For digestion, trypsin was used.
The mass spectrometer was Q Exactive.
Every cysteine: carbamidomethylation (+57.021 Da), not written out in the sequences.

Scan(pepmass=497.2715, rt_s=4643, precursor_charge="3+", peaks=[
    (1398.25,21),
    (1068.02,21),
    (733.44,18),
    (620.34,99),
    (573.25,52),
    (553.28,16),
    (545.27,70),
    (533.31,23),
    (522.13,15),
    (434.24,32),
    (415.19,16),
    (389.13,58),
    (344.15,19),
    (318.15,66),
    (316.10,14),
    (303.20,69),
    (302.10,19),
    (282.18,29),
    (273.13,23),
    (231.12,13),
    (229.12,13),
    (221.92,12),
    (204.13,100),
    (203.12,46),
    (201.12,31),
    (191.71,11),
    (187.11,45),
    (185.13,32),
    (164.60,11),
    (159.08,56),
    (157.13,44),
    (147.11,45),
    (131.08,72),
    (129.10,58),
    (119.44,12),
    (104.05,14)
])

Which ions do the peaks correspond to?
{"y1": 147.11, "y2": 204.13, "y3": 303.20, "y4": 434.24, "y5": 533.31, "y6": 620.34, "b2": 159.08, "b4": 389.13, "b6": 573.25, "y1-H2O": 129.10, "y2-NH3": 187.11, "a2": 131.08, "int(IA-CO)": 157.13, "int(IA)": 185.13, "int(LS)": 201.12, "int(VM-CO)": 203.12, "int(DI)": 229.12, "int(VM)": 231.12, "int(ADD)": 302.10, "int(SVM)": 318.15, "imm M": 104.05}

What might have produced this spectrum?
SADDIALALSVMVGK
Est. probability: 99%

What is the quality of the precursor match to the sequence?
The error is +4.6 ppm relative to the theoretical m/z of 497.2692.

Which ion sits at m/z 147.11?
You are looking at y1 at m/z 147.11, which corresponds to the last residue (K), charge 1+.